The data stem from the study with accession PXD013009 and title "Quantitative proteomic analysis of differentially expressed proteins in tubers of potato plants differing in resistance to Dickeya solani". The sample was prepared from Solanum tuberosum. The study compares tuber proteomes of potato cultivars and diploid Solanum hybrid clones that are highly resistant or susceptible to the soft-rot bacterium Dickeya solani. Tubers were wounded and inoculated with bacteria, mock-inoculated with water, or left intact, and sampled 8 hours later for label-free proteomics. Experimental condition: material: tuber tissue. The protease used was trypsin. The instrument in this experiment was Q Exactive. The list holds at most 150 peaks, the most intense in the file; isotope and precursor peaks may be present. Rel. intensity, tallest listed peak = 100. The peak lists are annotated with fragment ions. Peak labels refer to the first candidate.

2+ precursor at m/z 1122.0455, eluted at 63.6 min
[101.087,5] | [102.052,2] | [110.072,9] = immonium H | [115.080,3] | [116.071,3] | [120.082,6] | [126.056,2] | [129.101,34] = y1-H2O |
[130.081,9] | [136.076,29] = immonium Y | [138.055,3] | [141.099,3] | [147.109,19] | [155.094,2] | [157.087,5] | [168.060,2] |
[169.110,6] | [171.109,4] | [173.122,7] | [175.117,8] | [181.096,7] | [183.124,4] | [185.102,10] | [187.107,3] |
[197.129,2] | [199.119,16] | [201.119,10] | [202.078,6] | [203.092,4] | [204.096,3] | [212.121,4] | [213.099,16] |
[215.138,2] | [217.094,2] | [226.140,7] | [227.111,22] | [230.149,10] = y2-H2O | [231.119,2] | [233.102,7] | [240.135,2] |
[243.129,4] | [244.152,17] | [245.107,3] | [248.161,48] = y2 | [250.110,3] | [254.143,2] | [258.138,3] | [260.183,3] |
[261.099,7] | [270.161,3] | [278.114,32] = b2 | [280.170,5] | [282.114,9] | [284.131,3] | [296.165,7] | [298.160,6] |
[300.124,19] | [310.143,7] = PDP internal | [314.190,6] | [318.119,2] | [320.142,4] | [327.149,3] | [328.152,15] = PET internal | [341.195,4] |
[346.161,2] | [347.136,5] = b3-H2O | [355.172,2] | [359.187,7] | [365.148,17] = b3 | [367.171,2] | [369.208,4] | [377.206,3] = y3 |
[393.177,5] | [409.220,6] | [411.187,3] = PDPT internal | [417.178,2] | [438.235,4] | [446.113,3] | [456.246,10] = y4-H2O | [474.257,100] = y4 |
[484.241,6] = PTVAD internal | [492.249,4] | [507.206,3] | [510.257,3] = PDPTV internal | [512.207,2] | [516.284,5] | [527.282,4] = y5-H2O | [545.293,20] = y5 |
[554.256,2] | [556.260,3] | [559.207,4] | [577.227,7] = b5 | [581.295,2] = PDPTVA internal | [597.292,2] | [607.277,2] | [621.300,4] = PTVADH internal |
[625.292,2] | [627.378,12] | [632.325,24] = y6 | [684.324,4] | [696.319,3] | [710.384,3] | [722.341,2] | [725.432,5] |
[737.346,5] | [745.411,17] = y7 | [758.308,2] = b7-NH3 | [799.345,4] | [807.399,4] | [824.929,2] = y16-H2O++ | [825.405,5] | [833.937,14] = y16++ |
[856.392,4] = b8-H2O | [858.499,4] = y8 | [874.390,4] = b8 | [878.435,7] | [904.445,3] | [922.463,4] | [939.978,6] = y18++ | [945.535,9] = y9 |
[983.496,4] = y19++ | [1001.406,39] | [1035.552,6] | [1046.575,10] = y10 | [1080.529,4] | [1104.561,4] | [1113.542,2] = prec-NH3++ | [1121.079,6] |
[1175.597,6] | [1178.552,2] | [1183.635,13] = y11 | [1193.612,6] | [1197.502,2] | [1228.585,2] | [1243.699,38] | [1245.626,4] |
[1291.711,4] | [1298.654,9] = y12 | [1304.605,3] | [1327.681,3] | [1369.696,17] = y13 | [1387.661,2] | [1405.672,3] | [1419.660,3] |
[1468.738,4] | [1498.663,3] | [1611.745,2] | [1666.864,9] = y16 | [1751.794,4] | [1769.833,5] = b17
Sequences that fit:
#1 YNSPDPTVADHTSILSAPETK | 0.99
Elemental formula: C97H151N25O36; Calculated mass: 2242.0754 Da; Mass error: +0.5 ppm; Intensity explained: 46%; Cleavages seen: 15 of 20; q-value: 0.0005; Measured neutral mass: 2242.076 Da; Order not fixed by the main ion series: Y1-N2, P4-D5, P6-V8, T20-K21